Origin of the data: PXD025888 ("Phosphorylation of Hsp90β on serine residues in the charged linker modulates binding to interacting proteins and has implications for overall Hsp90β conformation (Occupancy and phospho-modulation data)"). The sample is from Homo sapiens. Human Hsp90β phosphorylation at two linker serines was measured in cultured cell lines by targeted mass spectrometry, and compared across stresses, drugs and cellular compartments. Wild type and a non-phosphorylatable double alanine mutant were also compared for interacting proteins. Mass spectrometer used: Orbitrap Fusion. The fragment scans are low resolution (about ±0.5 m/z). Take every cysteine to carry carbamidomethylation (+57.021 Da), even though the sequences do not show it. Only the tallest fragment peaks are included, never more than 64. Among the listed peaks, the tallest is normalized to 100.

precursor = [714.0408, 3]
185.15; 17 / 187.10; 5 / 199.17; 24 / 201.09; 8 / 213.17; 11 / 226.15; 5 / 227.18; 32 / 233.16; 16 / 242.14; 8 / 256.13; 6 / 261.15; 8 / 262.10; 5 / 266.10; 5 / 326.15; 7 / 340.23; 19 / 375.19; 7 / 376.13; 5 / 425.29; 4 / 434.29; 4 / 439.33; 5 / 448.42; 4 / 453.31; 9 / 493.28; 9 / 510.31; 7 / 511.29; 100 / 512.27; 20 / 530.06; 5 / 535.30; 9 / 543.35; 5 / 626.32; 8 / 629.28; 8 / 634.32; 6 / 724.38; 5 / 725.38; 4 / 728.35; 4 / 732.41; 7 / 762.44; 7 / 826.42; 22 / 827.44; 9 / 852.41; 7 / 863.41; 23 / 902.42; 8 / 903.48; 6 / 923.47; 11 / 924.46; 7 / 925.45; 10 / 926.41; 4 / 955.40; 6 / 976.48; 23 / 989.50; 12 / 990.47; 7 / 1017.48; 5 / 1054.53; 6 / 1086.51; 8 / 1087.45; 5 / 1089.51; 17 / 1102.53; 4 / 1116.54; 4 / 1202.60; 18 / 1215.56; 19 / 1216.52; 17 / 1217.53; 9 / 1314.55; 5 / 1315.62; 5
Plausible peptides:
#1 LFNLVHQAYEVLSDPQTR(+10) (99%)
Calculated monoisotopic mass: 2139.0988 Da; Explained intensity: 48%; Backbone bonds with an ion: 11 of 17; Protein match: DnaJ homolog subfamily C member 11 (DNAJC11, Q9NVH1); Taxon: Homo sapiens; Order taken from the database: L1-F2, L4-H6, L12-S13, P15-T17
Matched peaks: 185.15: y1, 233.16: a2, 256.13: y4^2, 261.15: b2, 375.19: b3, 453.31: b8-H2O^2, 493.28: y4-H2O, 511.29: y4, 512.27: y4 13C, 626.32: y5, 724.38: b6, 826.42: y7, 827.44: y7 13C, 852.41: b7, 923.47: b8, 924.46: b8 13C, 925.45: y8, 926.41: y8 13C, 1054.53: y9, 1086.51: b9, 1087.45: b9 13C, 1215.56: b10, 1216.52: b10 13C, 1314.55: b11